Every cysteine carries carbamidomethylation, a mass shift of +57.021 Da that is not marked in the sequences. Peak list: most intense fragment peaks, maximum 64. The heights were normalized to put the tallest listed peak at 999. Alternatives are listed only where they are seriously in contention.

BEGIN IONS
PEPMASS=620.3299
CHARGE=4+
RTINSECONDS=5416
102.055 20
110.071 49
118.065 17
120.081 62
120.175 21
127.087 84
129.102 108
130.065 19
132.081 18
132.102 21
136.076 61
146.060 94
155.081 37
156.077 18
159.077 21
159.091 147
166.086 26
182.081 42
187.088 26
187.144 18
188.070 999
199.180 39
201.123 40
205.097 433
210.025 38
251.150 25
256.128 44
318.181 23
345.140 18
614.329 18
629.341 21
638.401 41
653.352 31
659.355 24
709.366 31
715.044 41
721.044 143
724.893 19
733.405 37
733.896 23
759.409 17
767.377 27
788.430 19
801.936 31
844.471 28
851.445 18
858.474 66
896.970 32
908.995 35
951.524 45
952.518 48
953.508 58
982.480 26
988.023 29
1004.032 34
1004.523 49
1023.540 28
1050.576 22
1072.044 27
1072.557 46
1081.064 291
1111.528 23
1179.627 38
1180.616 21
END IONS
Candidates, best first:
#1 GPTLLRPSEVESKAHLTSAADIW (prob. 99%)
Precursor error: -0.4 ppm | Intensity explained: 46% | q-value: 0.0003 | Source protein: Active breakpoint cluster region-related protein (ABR, Q12979) | Species: Homo sapiens | Precursor neutral mass: 2477.290 Da
Marked peaks: imm. E = 102.055 | imm. H = 110.071 | a2+ = 127.087 | b2+ = 155.081 | internal SA = 159.077 | imm. W = 159.091 | y1-H2O+ = 187.088 | y1+ = 205.097 | internal HL = 251.150 | b3+ = 256.128 | y2+ = 318.181 | internal SAAD = 345.140 | b6+ = 638.401 | b21+++ = 721.044 | b14-NH3++ = 724.893 | b14++ = 733.405 | b15++ = 801.936 | b16++ = 858.474 | b17++ = 908.995 | b9+ = 951.524 | b18++ = 952.518 | b19++ = 988.023 | b20++ = 1023.540 | b10+ = 1050.576 | b21-H2O++ = 1072.044 | b21-NH3++ = 1072.557 | b21++ = 1081.064 | b11+ = 1179.627

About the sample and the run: The sample originates from Homo sapiens. Experimental condition: material: prefrontal cortex, sarkosyl-insoluble filament extract; clinical group: FTLD-TDP type C; extract: sarkosyl-insoluble, chymotrypsin digest; fraction: 1. The proteins had been digested by chymotrypsin. Mass spectrometer: Q Exactive Plus. Fragmentation method: HCD.